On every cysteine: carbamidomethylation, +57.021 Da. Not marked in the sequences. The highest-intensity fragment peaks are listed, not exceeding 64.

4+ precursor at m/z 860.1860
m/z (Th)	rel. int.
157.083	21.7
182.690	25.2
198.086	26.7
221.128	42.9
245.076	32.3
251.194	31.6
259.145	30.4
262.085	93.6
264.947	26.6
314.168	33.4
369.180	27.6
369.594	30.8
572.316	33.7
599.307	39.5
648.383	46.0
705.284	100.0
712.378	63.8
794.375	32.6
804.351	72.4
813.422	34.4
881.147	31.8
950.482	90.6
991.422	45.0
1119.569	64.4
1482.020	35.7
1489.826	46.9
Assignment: NM[Oxidation]VESGAVANVLTFGDEVVVDLVLHTPAM[Oxidation]HIK (prob. 60%)
Peaks accounted for:
b2-CH4SO 198.09
internal DE 245.08
b2 262.09
internal VVD 314.17
y6-CH4SO 648.38
b7 705.28
y6 712.38
b8 804.35
y7 813.42
y8 950.48

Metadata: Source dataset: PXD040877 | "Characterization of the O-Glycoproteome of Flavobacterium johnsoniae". Sample source (organism): Flavobacterium johnsoniae UW101. The sample: strain: UW101; material: soluble fraction; extract: SDS-PAGE gel bands, trypsin digest. The peptides result from digestion with trypsin. The experiment used Orbitrap Fusion Lumos as its mass spectrometer.